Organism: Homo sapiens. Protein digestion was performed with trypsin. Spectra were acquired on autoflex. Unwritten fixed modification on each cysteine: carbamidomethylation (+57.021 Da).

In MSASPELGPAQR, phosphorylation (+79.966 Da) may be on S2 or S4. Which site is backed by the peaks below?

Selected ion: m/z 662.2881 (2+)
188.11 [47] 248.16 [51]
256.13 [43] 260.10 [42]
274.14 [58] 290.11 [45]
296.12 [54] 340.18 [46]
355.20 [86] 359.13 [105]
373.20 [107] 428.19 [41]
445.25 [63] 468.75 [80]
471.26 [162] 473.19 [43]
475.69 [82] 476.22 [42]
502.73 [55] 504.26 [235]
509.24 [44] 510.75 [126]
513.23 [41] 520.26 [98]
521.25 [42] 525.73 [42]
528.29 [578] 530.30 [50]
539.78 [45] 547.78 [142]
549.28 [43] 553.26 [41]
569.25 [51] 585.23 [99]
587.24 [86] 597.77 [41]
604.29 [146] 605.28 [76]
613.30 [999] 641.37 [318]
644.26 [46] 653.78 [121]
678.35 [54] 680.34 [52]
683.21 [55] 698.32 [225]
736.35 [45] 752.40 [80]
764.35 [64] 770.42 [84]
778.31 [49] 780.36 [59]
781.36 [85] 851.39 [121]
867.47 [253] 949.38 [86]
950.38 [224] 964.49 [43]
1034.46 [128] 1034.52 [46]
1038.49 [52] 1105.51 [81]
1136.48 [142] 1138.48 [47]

Agreement with b3 at 290.11, y9 at 1034.46 and y10 at 1105.51 is found for S4 but not for S2. Site assignment: S4 (MSAS[Phospho]PELGPAQR).

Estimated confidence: 99%
Assignments: precursor-H3PO4++ at 613.30, y5 at 528.29, y6 at 641.37, y8 at 867.47, y10-H3PO4++ at 504.26, b7-H3PO4 at 698.32, b9 at 950.38, y4 at 471.26, y11-H3PO4++ at 547.78, y9 at 1034.46, precursor-NH3++ at 653.78, b4-H3PO4 at 359.13, b6-H3PO4 at 585.23, y7 at 770.42, y10 at 1105.51, y9-H3PO4++ at 468.75, y7-H2O at 752.40, b6 at 683.21, b3 at 290.11, y10++ at 553.26